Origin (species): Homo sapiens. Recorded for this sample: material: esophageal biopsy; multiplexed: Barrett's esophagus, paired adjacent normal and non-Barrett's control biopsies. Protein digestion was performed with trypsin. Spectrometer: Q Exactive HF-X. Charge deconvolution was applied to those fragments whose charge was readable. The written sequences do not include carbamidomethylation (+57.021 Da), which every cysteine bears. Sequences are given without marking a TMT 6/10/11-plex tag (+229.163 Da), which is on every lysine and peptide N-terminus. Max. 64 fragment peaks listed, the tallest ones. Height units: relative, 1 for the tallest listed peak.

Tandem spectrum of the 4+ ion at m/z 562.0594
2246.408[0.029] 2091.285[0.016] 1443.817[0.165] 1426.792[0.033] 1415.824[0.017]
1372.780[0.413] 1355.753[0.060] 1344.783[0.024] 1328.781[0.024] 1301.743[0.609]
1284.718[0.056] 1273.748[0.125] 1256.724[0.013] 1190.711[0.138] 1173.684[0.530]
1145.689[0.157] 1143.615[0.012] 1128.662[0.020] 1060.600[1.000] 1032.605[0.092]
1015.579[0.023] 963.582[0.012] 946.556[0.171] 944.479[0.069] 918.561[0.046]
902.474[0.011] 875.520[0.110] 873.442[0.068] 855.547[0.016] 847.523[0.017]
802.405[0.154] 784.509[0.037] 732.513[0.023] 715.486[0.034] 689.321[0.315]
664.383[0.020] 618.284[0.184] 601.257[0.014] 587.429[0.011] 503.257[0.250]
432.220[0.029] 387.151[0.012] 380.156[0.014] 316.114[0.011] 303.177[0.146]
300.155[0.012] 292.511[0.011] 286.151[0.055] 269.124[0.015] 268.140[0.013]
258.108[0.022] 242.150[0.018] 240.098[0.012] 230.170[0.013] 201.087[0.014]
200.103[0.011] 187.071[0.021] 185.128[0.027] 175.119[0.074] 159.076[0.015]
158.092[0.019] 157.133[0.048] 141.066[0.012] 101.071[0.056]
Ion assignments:
175.119 y1 +R
303.177 y2 +Q
432.220 y3 +E
503.257 y4 +A
618.284 y5 +D
689.321 y6 +A
802.405 y7 +I
873.442 y8 +A
944.479 y9 +A
587.429 b1 +K
715.486 b2 +Q
875.520 b3 +C
946.556 b4 +A
1060.600 b5 +N
1173.684 b6 +L
1301.743 b7 +Q
1372.780 b8 +A
1443.817 b9 +A
158.092 y1-NH3
286.151 y2-NH3
601.257 y5-NH3
1284.718 b7-NH3
1355.753 b8-NH3
1426.792 b9-NH3
847.523 a3
918.561 a4
1032.605 a5
1145.689 a6
1273.748 a7
1344.783 a8
1415.824 a9
157.133 internal AI-CO
159.076 internal AD-CO
185.128 internal AI
187.071 internal AD
200.103 internal QA
201.087 internal AE
240.098 internal EQ-H2O
242.150 internal LQ
258.108 internal EQ
300.155 internal IAD
316.114 internal DAE
387.151 internal ADAE
101.071 Q immonium
230.170 whole tag
First choice: KQCANLQAAIADAEQR (high)
Mass error: +1.5 ppm; Bond coverage: 15 of 15; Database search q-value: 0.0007; Stretches of unproven order: none